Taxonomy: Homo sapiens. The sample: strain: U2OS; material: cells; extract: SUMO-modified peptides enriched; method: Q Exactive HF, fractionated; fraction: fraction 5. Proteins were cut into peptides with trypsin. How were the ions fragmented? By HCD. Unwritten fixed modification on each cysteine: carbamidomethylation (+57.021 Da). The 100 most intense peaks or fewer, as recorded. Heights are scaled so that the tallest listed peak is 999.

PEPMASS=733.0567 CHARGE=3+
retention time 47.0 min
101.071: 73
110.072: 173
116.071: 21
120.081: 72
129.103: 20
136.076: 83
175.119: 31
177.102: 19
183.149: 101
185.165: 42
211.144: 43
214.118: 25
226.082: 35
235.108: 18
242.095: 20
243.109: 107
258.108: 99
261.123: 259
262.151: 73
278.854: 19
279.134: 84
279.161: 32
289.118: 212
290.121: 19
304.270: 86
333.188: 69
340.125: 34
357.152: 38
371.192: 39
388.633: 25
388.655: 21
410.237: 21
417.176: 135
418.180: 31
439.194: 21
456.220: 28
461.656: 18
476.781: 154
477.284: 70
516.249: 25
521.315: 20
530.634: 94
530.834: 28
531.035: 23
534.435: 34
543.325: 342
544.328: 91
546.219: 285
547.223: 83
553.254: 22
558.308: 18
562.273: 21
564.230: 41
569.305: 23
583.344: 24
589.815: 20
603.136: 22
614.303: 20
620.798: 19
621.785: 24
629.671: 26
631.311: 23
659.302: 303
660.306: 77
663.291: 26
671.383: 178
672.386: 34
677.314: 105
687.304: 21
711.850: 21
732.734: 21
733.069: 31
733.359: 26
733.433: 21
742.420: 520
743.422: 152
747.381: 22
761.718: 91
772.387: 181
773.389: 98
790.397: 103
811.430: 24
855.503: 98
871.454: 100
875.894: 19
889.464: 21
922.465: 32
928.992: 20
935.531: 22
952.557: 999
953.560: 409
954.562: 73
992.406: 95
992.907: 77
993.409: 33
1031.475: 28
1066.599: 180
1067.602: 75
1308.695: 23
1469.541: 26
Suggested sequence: (ac)-TYQELLVNQNPIAQPLASR
Confidence: high
Modified residues: acetylation on the N-terminus
Formula: C97H157N27O31
Theoretical neutral mass: 2196.1539 Da
Bond coverage: 13 of 18
Measured neutral mass: 2196.148 Da
Order not fixed by the main ion series: T1-E4, N8-Q9, P15-L16
Identified fragments: 952.557 (y9+); 742.420 (y7+); 953.560 (y9+ iso1); 543.325 (y5+); 659.302 (b5-H2O+); 546.219 (b4-H2O+); 289.118 (b2-H2O+); 772.387 (b6-H2O+); 1066.599 (y10+); 671.383 (y6+); 476.781 (y9++); 743.422 (y7+ iso1); 417.176 (b3-H2O+); 243.109 (internal NQ); 677.314 (b5+); 790.397 (b6+); 183.149 (internal PI-CO); 871.454 (b7-H2O+); 258.108 (internal QE); 855.503 (y8+); 773.389 (b6-H2O+ iso1); 544.328 (y5+ iso1); 279.134 (a2+); 547.223 (b4-H2O+ iso1); 136.076 (immonium Y); 660.306 (b5-H2O+ iso1); 1067.602 (y10+ iso1); 954.562 (y9+ iso2); 101.071 (immonium Q); 262.151 (y2+); 477.284 (y9++ iso1); 333.188 (y3+); 211.144 (internal PI); 564.230 (b4+); 371.192 (internal QEL); 357.152 (internal NQN); 672.386 (y6+ iso1); 418.180 (b3-H2O+ iso1); 175.119 (y1+); 456.220 (internal VNQN); 214.118 (internal VN); 1308.695 (y12+); 935.531 (y9-NH3+); 410.237 (internal PIAQ); 116.071 (a1+); 889.464 (b7+); 290.121 (b2-H2O+ iso1)